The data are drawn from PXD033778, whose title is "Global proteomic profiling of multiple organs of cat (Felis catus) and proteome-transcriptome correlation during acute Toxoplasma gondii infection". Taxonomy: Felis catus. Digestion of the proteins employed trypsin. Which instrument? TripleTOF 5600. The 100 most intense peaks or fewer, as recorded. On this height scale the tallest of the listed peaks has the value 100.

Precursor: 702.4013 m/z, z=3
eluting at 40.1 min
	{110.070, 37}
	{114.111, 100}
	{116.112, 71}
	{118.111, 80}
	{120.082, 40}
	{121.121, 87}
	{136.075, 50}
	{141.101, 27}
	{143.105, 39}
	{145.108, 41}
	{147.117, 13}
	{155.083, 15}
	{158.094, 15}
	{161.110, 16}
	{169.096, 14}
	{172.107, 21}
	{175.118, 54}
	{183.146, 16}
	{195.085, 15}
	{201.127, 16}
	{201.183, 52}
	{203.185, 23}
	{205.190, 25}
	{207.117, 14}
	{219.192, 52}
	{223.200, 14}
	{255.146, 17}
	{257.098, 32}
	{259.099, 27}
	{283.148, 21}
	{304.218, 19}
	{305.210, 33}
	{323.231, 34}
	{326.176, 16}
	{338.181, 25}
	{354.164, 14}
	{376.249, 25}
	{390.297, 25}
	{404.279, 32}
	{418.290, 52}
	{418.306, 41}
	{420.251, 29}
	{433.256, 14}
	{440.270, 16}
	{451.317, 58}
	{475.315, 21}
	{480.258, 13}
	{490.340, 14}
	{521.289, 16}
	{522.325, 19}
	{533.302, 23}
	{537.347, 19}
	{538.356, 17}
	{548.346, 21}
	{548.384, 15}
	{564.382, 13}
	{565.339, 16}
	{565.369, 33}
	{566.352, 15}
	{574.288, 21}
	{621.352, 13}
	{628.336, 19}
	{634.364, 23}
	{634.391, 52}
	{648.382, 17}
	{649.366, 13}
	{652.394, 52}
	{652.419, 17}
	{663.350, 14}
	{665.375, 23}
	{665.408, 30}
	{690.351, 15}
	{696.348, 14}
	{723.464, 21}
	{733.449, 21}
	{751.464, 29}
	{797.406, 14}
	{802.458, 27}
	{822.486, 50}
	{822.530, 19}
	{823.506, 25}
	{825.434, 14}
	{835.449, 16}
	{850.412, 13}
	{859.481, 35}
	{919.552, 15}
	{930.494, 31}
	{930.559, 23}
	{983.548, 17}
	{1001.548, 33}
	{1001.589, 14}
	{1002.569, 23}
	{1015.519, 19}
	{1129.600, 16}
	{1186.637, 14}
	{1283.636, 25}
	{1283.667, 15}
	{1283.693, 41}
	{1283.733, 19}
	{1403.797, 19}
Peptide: [iTRAQ8plex]-LFSVAPGQAAGHTLLYR
Assignment confidence: confident, 99%
Mods: an iTRAQ 8-plex tag on the N-terminus
Formula: C90[13C]7H153N26[15N]O25
Theoretical neutral mass: 2104.1736 Da
Mass error: +4.0 ppm
Bond coverage: 13 of 16
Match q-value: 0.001
Protein: C3H1-type domain-containing protein (HELZ2, A0ABI7WUP9)
Observed mass: 2104.182 Da
Stretches of unproven order: T13-L15
Labelled peaks:
ion	m/z
immonium H	110.070
reporter	114.111
reporter	116.112
reporter	118.111
reporter	121.121
immonium Y	136.075
y1-NH3+	158.094
y1+	175.118
cleaved tag	305.210
y2+	338.181
a1+	390.297
b1+	418.290
y3-H2O+	433.256
b2+	565.369
b3-H2O+	634.391
y5-NH3+	648.382
b3+	652.394
y5+	665.408
a4+	723.464
b4-H2O+	733.449
b4+	751.464
y6+	802.458
b5+	822.486
y16-H2O++	835.449
y7+	859.481
b6+	919.552
y9-H2O+	983.548
y9+	1001.548
y10+	1129.600
y11+	1186.637
y12+	1283.693